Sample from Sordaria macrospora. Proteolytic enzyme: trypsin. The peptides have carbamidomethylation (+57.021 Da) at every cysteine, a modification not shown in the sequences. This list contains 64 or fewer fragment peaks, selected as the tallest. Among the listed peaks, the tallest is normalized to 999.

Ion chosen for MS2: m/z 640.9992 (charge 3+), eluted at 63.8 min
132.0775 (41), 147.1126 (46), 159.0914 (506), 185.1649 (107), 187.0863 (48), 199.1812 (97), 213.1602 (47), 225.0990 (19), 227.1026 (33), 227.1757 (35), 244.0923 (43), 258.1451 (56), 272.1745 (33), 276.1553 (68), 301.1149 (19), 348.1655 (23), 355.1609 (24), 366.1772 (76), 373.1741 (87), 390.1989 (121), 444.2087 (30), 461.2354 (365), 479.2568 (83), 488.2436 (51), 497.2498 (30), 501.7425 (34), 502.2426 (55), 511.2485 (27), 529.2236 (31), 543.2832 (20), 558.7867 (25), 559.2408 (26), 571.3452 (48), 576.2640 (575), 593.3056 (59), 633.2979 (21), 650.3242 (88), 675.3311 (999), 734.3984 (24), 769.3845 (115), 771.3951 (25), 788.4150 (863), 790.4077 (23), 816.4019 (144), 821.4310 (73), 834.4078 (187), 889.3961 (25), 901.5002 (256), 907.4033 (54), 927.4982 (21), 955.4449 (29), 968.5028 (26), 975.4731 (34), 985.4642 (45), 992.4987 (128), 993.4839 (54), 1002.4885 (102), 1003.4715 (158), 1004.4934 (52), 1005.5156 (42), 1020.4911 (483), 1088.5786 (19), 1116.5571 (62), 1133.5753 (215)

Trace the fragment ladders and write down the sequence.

The precursor appears at m/z 640.9992 with charge 3+; its neutral mass is 1919.976 Da.

y series read C-terminus first; origin at water plus a proton (19.018):
y1 147.1126: +128.0948 = K
y2 276.1553: +129.0427 = E
y3 390.1989: +114.0436 = N
y4 461.2354: +71.0365 = A
y5 576.2640: +115.0286 = D
y6 675.3311: +99.0671 = V
y7 788.4150: +113.0839 = L/I
y8 901.5002: +113.0852 = L/I
Beyond the last y ion, up to the whole peptide (MH+): 1019.48 = a gap (residues unknown)

The b ions, taken from the N-terminus, build up from a proton (1.007):
b? 366.1772: +365.1699 = a gap (residues unknown)
b? 479.2568: +113.0796 = L/I
b? 593.3056: +114.0488 = N
b? 650.3242: +57.0186 = G
b? 834.4078: +184.0836 = maybe P + S; order not shown
b? 1020.4911: +186.0833 = W
b? 1133.5753: +113.0842 = L/I

Together the steps give [365.1699]LNG[184.0836]WLLVDANEK, with each open stretch written as its mass. L is written for L/I.

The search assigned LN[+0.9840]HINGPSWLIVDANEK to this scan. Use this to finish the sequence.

Gap 365.1699 -> LN[+0.9840]H (365.170)
Gap 184.0836 -> PS (184.085)
The whole peptide comes to 1919.974 Da, against 1919.976 measured.

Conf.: fairly confident, 95%
Peak labels: 147.1126: y1, 159.0914: imm(W), 185.1649: IV-CO internal, 199.1812: LI-CO internal, 213.1602: IV internal, 227.1757: LI internal, 244.0923: NE internal, 258.1451: y2-H2O, 276.1553: y2, 301.1149: DAN internal, 348.1655: b3-H2O, 366.1772: b3, 373.1741: y3-NH3, 390.1989: y3, 444.2087: y4-NH3, 461.2354: y4, 479.2568: b4, 501.7425: b9-H2O^2, 559.2408: y5-NH3, 576.2640: y5, 593.3056: b5, 633.2979: b6-NH3, 650.3242: b6, 675.3311: y6, 771.3951: y7-NH3, 788.4150: y7, 816.4019: b8-H2O, 834.4078: b8, 901.5002: y8, 992.4987: a9, 1002.4885: b9-H2O, 1003.4715: b9-NH3, 1020.4911: b9, 1116.5571: b10-NH3, 1133.5753: b10